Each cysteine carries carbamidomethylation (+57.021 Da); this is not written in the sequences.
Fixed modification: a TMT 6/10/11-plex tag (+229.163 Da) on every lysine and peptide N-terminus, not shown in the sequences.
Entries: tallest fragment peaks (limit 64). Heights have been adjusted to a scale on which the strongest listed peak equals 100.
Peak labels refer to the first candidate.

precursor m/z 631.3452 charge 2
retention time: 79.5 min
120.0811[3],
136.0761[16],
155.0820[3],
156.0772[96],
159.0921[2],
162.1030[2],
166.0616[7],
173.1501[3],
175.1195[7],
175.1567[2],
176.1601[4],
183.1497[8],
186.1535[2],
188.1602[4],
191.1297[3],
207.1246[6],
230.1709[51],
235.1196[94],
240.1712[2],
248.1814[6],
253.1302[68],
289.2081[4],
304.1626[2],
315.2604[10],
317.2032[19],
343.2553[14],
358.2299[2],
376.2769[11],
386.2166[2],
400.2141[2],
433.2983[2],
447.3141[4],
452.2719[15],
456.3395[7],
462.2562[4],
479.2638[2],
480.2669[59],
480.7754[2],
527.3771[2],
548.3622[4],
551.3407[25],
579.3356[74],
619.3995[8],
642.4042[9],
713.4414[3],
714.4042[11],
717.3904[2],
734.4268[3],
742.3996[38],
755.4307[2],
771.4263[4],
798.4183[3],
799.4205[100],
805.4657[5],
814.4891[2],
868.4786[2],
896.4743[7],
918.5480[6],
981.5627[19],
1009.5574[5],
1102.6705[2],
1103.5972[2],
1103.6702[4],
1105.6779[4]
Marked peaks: 156.08: y1 +H, 253.13: y2 +P, 317.20: b1 +S, 480.27: b2 +Y, 579.34: b3 +V, 742.40: b4 +Y, 799.42: b5 +G, 896.47: b6 +P, 1009.56: b7 +I, 235.12: y2-H2O, 462.26: b2-H2O, 289.21: a1, 452.27: a2, 551.34: a3, 714.40: a4, 771.43: a5, 868.48: a6, 981.56: a7, 155.08: int GP, 136.08: immonium Y, 230.17: intact tag
Sequences that fit:
#1 SYVYGPIPH, almost certain, 99%
Modified residues: only the fixed ones; Calculated monoisotopic mass: 1260.6706 Da; Backbone bonds with an ion: 8 of 8; Protein: Cytochrome c oxidase subunit 4 isoform 1, mitochondrial (Cox4i1, P19783); Location: 123-131

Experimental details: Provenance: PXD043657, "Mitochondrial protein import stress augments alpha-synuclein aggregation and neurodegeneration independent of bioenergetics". organism=Mus musculus. Recorded for this sample: material: spinal cord, Triton X-100 insoluble fraction; extract: 0.5% Triton X-100 insoluble fraction. Digestion: trypsin. The instrument used was Orbitrap Fusion Lumos.